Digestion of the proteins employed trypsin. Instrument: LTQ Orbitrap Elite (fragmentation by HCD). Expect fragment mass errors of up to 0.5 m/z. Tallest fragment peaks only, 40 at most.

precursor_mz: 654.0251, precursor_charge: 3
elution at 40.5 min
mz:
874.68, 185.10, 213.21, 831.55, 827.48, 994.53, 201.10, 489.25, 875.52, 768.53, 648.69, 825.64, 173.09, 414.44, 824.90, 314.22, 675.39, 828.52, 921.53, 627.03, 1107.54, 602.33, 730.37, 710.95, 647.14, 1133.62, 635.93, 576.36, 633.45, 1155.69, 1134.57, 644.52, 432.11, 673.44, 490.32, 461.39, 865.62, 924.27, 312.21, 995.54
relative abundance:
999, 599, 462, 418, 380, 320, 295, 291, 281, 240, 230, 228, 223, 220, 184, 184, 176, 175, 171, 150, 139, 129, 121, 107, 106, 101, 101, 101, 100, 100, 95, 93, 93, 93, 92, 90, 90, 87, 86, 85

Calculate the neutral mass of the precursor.
1959.053 Da, i.e. (m/z − 1.00728) × 3.

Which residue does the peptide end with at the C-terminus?
The residue is arginine (R).

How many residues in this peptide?
Length: 21 residues.

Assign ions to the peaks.
mz,ion
489.25,y5
602.33,y6 +L
673.44,y7 +A
730.37,y8 +G
827.48,y9 +P
414.44,y9++
1155.69,y13
647.14,y14++ +H
675.39,y15++ +G
710.95,y16++ +A
768.53,y17++ +D
824.90,y18++ +I
874.68,y19++ +V
924.27,y20++ +V
213.21,b2 +LV
312.21,b3 +V
1133.62,b12
644.52,b14++ +PG
865.62,y19-H2O++
185.10,a2
432.11,y4 or b9++
490.32,y5 iso1
828.52,y9 iso1

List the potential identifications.
LVVIDAGHGGVDPGALGGSIR (very high, 99%)

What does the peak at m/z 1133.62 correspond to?
The ion at m/z 1133.62 is b12, corresponding to the first 12 residues (LVVIDAGHGGVD), charge 1+.

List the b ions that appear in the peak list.
b2, b3, b12 and b14.

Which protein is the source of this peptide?
Cell wall hydrolase/autolysin (Ccel_1350, B8I1A6, Ruminiclostridium cellulolyticum), residues 319 to 339.